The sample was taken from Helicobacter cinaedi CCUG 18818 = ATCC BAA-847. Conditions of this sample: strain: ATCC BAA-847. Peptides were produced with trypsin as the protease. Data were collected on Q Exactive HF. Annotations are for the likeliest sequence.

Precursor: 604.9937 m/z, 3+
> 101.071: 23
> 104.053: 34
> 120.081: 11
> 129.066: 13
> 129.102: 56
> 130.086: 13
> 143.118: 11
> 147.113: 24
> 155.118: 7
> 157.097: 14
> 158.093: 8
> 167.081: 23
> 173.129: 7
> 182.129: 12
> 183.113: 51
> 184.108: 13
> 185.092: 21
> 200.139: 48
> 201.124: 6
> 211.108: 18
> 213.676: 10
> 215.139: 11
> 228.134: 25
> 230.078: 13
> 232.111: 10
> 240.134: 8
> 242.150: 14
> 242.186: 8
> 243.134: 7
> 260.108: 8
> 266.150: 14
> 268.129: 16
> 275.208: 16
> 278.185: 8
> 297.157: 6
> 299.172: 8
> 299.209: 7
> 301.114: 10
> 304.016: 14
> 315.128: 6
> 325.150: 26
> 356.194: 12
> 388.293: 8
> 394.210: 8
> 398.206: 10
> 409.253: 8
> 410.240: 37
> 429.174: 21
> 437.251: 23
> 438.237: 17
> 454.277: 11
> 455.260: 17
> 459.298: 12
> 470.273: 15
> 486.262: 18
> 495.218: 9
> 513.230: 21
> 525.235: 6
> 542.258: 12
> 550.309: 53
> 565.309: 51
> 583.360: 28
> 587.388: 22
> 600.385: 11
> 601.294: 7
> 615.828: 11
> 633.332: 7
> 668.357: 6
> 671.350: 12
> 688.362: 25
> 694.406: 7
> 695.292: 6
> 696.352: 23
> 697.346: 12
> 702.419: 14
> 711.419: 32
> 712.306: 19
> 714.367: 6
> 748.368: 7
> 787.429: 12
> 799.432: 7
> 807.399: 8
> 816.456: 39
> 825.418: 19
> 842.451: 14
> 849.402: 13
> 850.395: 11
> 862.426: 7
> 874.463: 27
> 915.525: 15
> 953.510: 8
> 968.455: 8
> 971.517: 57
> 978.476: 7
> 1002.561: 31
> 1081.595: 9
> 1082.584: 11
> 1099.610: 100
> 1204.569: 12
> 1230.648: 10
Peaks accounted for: nothing assigned
Candidates, best first: unidentified